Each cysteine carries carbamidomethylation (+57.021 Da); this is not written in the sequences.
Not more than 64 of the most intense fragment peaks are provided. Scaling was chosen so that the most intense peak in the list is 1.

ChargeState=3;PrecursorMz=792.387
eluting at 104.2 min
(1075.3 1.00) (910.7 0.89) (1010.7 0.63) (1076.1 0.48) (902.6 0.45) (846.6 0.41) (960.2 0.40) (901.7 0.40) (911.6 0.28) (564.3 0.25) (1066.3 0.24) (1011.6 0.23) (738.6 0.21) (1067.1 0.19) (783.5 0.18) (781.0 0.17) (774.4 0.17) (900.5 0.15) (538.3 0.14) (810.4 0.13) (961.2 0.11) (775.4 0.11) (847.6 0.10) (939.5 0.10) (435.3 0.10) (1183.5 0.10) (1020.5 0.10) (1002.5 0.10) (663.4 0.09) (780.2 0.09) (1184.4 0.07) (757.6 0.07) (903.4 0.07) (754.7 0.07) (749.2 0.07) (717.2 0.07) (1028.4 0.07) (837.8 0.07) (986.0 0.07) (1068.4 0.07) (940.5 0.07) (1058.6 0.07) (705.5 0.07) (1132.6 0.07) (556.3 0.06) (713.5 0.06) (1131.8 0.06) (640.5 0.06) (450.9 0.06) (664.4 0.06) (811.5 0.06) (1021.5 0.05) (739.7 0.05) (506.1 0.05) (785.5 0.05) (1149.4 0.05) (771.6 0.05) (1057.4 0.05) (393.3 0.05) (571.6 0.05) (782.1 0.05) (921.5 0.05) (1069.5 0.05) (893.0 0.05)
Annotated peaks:
y19++ 1075.3
y16++ 910.7
y18++ 1010.7
y15++ 846.6
y17++ 960.2
y13++ or b13++ 738.6
y8 or b8 900.5
b5-H2O 538.3
b9-H2O 939.5
y9 1028.4
b5 556.3
y20++ 1131.8
y7 785.5
y7++ 393.3
y10++ 571.6
ID: LLETVQDTGNYLQN(deam)GLHEMAK, high
Calculated mass: 2374.1475 Da
Bond coverage: 9 of 20
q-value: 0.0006
Protein's organism: Magallana gigas
Order taken from the database: D7-Y11, Q13-N14, G15-K21

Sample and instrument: Taxon: Magallana gigas. Sample conditions: material: gill mitochondria; extract: phosphoprotein-enriched mitochondrial proteins. Digestion: trypsin. The fragments were produced by CID. Low-resolution MS/MS; allow 0.5 m/z on fragment masses.